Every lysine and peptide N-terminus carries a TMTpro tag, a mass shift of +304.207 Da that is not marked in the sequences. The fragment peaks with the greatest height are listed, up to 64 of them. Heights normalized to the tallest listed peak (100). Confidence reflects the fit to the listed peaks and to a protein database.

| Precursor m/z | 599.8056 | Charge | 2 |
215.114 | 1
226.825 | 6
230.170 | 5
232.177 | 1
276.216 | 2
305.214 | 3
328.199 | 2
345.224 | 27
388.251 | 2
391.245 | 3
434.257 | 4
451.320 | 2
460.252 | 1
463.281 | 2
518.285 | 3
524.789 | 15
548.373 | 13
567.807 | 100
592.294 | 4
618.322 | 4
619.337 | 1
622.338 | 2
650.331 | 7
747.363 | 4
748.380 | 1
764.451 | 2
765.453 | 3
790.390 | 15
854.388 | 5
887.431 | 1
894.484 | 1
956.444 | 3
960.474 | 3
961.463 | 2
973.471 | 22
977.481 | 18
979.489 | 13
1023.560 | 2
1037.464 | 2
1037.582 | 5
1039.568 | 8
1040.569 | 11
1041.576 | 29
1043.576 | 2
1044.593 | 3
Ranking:
1. M(ox)EASDLGR (strong, 90%)
Modifications: oxidation on M1
Chemical formula: C42[13C]7H84N12[15N]2O18S
Calculated mass: 1197.5984 Da
Error: -1.5 ppm
Intensity explained: 44%
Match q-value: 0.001
Protein: Transcription termination/antitermination protein NusA (nusA, Q6MMS7)
Observed mass: 1197.597 Da
Identified fragments: y2-NH3 215.114, whole tag 305.214, y3-NH3 328.199, y3 345.224, y4 460.252, parent-CH4SO++ 567.807, y6 618.322, y7 747.363, b5-CH4SO 790.390, b5 854.388

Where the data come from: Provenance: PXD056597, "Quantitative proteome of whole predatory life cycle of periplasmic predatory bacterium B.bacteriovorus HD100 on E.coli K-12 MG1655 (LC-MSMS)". Species sampled: Bdellovibrio bacteriovorus HD100. Conditions of this sample: strain: HD100 and K-12 MG1655; material: cell pellet; genotype: wild type; medium: Ca/HEPES buffer. The enzyme used for digestion was trypsin. Source instrument: Orbitrap Fusion Lumos.